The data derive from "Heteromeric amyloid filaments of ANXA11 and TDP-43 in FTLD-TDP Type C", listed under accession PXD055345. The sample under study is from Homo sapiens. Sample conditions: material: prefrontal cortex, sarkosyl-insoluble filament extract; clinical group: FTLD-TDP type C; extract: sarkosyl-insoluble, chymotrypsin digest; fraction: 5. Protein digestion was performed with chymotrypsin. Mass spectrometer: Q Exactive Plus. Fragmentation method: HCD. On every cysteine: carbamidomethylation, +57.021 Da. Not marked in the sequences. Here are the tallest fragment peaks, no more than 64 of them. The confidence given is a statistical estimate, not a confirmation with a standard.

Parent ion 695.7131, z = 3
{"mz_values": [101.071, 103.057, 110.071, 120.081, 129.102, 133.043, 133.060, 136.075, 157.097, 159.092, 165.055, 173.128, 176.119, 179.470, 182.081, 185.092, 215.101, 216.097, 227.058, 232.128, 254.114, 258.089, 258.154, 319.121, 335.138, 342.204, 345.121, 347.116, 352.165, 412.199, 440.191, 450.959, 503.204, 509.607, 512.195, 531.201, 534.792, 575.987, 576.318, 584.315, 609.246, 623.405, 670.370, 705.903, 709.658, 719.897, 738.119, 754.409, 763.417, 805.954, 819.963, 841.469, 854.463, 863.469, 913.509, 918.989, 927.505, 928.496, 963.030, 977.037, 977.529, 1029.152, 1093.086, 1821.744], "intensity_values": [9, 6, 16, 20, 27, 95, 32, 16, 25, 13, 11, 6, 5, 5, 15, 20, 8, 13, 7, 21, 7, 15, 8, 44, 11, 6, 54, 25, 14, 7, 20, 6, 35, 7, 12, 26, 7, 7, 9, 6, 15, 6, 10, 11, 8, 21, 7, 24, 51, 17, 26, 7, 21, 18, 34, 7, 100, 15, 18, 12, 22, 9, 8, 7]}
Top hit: TRLPESVERLTGVSISQVN (99%)
Error: -2.4 ppm
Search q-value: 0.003
From protein: Flotillin-1 (FLOT1, O75955)
Location: 402-420
Observed mass: 2084.117 Da
Cleavage: one end was not made by the enzyme
Fragment matches:
  101.071 immonium Q
  133.060 y1
  215.101 y2-17
  232.128 y2
  258.154 b2
  534.792 b9^2
  670.370 b12^2
  719.897 b13^2
  754.409 b14-18^2
  763.417 b14^2
  819.963 b15^2
  854.463 b16-18^2
  863.469 b16^2
  918.989 b17-17^2
  927.505 b17^2
  977.037 b18^2